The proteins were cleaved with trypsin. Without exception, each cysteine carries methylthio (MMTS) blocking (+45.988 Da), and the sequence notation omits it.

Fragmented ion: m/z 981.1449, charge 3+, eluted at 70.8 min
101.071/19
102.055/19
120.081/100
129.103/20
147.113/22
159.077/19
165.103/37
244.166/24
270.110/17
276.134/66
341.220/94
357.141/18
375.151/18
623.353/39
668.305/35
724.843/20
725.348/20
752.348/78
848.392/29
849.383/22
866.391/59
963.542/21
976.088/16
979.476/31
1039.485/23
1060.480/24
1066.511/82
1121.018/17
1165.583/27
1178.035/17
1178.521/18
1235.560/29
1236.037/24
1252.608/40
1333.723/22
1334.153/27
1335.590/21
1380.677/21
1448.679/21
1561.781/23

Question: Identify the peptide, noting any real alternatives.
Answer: FQAEDTRPQFDLLQSVSINPTDYEK
Assignment confidence: near certain, 99%
Other possibilities: none

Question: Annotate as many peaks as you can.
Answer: 101.071 [immonium Q]; 102.055 [immonium E]; 120.081 [immonium F]; 129.103 [y1-H2O]; 147.113 [y1]; 276.134 [b2]; 668.305 [b11++]; 724.843 [b12++]; 725.348 [b12++ isotope]; 752.348 [y6]; 848.392 [b7]; 866.391 [y7]; 979.476 [y8]; 1066.511 [y9]; 1165.583 [y10]; 1235.560 [y11-NH3]; 1252.608 [y11]; 1335.590 [b11]; 1380.677 [y12]; 1448.679 [b12]; 1561.781 [b13]

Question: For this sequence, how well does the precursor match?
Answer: Using the theoretical m/z of 981.1453, one obtains an error of -0.4 ppm.

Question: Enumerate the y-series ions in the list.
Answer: y1, y6, y7, y8, y9, y10, y11 and y12.